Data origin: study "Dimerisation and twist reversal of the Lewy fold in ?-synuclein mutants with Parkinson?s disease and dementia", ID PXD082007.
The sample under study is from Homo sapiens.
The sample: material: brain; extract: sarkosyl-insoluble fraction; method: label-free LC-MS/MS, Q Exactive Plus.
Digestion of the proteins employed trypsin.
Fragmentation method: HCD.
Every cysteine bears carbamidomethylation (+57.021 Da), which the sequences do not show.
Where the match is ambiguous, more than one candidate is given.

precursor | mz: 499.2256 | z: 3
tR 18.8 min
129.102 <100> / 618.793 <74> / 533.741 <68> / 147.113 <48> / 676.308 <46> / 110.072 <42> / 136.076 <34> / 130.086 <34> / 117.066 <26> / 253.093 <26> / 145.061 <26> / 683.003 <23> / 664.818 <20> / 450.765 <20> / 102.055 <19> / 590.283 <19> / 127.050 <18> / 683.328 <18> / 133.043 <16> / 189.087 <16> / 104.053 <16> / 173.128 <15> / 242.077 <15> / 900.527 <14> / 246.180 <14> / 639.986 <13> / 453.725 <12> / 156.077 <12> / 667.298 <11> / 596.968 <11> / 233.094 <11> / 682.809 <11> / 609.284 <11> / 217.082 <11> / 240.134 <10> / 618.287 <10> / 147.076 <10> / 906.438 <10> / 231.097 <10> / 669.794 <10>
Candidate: GSDGLCCQSREVK, probability 99%
Matched intensity: 60%
Cleavages seen: 7 of 12
Source protein: ATP-dependent RNA helicase DDX1 (DDX1, Q92499)
Taxon: Homo sapiens
Neutral mass: 1494.655 Da
Specificity: one end was not made by the enzyme
What each peak is:
129.102 <100> "y1-H2O" / 618.793 <74> "y10^2" / 533.741 <68> "y8^2" / 147.113 <48> "y1" / 676.308 <46> "y11^2" / 110.072 <42> "n/a" / 136.076 <34> "n/a" / 130.086 <34> "y1-NH3" / 117.066 <26> "a2" / 253.093 <26> "n/a" / 145.061 <26> "b2" / 683.003 <23> "n/a" / 664.818 <20> "n/a" / 450.765 <20> "n/a" / 102.055 <19> "imm. E" / 590.283 <19> "y9^2" / 127.050 <18> "b2-H2O" / 683.328 <18> "n/a" / 133.043 <16> "imm. C(cam)" / 189.087 <16> "n/a" / 104.053 <16> "n/a" / 173.128 <15> "n/a" / 242.077 <15> "b3-H2O" / 900.527 <14> "n/a" / 246.180 <14> "y2" / 639.986 <13> "n/a" / 453.725 <12> "y7^2" / 156.077 <12> "n/a" / 667.298 <11> "y11-H2O^2" / 596.968 <11> "n/a" / 233.094 <11> "n/a" / 682.809 <11> "n/a" / 609.284 <11> "n/a" / 217.082 <11> "n/a" / 240.134 <10> "n/a" / 618.287 <10> "n/a" / 147.076 <10> "n/a" / 906.438 <10> "y7" / 231.097 <10> "n/a" / 669.794 <10> "n/a"